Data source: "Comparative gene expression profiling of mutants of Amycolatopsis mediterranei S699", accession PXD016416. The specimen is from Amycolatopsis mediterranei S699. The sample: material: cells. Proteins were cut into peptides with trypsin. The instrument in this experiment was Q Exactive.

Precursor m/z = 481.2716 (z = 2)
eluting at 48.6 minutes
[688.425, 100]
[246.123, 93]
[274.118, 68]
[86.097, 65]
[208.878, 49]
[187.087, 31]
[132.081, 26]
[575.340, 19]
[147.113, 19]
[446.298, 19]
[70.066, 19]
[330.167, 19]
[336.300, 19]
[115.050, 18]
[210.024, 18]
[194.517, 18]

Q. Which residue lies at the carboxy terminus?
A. It is lysine (K).

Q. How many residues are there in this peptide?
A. Number of residues: 8.

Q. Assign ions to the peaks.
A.
y1 +K 147.113
y4 +SLV 446.298
y5 +E 575.340
y6 +L 688.425
b2 +SW 274.118
a2 246.123
int. LES 330.167
imm. L/I 86.097

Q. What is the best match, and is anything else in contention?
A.
1) SWLESLVK, 99%

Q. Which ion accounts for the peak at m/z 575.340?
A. The signal at m/z 575.340 corresponds to y5, namely the last 5 residues (ESLVK), charge 1+.

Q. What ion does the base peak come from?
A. The annotation at m/z 688.425 is y6, which stands for the last 6 residues (LESLVK), charge 1+.

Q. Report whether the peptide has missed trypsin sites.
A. No.

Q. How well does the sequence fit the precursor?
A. The mass error is +0.6 ppm, as the calculated m/z is 481.2713.